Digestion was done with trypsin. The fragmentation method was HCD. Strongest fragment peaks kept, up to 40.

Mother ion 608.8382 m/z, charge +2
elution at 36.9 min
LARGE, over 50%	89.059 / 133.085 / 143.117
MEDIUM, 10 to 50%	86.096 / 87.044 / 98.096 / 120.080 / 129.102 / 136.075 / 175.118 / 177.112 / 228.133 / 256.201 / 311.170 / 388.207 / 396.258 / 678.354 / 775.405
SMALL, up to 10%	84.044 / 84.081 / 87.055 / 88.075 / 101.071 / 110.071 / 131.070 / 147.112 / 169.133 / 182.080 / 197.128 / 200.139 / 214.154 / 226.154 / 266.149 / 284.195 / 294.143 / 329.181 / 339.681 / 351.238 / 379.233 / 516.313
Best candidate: (cam)-LGTLPPAFSTR (toss-up)
Precursor neutral mass: 1215.662 Da
Annotation:
mz,ion
175.118,y1 +R
678.354,y6
339.681,y6²⁺
775.405,y7 +P
388.207,y7²⁺
228.133,b2 +(cam)-LG
329.181,b3 +T
311.170,b3-H2O
143.117,a1
200.139,a2
266.149,int. PPA
379.233,int. LPPA
86.096,immonium L/I
120.080,immonium F